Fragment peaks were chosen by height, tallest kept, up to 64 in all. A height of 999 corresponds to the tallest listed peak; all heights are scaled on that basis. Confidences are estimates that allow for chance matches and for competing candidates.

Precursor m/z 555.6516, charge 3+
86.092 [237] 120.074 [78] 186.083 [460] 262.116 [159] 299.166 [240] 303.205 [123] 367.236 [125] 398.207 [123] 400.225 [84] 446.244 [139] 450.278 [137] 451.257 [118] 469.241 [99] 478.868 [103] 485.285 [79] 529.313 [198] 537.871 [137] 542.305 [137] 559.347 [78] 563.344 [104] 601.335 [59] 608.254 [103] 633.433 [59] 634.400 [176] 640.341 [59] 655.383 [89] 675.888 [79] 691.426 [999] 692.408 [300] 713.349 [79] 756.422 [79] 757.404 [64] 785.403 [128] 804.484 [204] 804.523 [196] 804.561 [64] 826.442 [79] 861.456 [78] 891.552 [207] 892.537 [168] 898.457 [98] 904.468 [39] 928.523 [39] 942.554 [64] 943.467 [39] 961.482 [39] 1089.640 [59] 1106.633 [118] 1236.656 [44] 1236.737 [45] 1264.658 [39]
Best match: ANIIFNTSLGAIFGVK, near certain, 98%
Molecular formula: C78H125N19O21
Mass error: +1.9 ppm
Matched intensity: 38%
Cleavages seen: 8 of 15
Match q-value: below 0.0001
Protein match: Sulfide:quinone oxidoreductase, mitochondrial (SQOR, Q9Y6N5)
Protein positions: 225-240
Order taken from the database: A1-I3, I4-F5, N6-T7, A11-I12, G14-K16
Interpreted peaks:
ion	m/z
y3	303.205
y4	450.278
y6	634.400
y7	691.426
y8	804.484
y9	891.552
y11	1106.633
b3	299.166
b8	861.456
y12-NH3	1236.656
b5-NH3	542.305
b7-H2O	756.422
b7-NH3	757.404

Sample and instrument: The analysed material came from Homo sapiens. Peptides were identified with three search engines combined by a search-engine-independent score at 1% false discovery rate. Runs appear to be repeated analyses of one cell line without experimental groups. Recorded for this sample: strain: TIG-120; material: dermal fibroblast cells. Proteolysis: trypsin. The measurements were made on TripleTOF 5600.